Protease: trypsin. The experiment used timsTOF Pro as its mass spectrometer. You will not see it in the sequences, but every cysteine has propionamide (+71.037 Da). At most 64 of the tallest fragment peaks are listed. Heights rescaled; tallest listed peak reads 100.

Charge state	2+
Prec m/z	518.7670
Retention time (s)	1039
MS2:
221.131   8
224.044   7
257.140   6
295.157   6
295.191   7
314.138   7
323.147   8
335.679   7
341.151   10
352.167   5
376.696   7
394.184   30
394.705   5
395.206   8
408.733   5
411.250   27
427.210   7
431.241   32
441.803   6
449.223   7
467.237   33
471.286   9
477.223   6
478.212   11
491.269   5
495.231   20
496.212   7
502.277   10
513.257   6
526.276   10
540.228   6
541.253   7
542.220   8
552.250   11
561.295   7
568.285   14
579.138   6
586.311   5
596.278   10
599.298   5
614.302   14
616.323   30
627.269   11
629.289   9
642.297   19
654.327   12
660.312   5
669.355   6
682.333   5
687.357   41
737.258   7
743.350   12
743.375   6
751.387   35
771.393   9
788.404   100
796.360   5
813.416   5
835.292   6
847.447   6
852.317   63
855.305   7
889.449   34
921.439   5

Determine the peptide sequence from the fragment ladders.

The neutral mass calculated from the precursor m/z 518.7670 and charge 2+ is 1035.519 Da.

y ladder, starting at 19.018 for water plus a proton, read from the C-terminus:
y? 431.241: +412.223 = a gap, not read here
y? 502.277: +71.036 = A
y? 616.323: +114.046 = N
y? 687.357: +71.034 = A
y? 788.404: +101.047 = T
y? 889.449: +101.045 = T
Step from the final y ion to the whole peptide (MH+): 147.08 = F

What the steps support is FTTANA<gap 412.223>; they leave the rest open.

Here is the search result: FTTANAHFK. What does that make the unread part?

The gap of 412.223 is HFK, calculated 412.222.
Peptide mass: 1035.514 Da (calculated).

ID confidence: very high
Marked peaks: y3 431.241, y4 502.277, y5 616.323, y6 687.357, y7 788.404, y7^2+ 394.705, y8 889.449, b7 743.350, y5-NH3 599.298, y7-NH3 771.393, a2 221.131, internal-NAH 323.147, internal-ANAH 394.184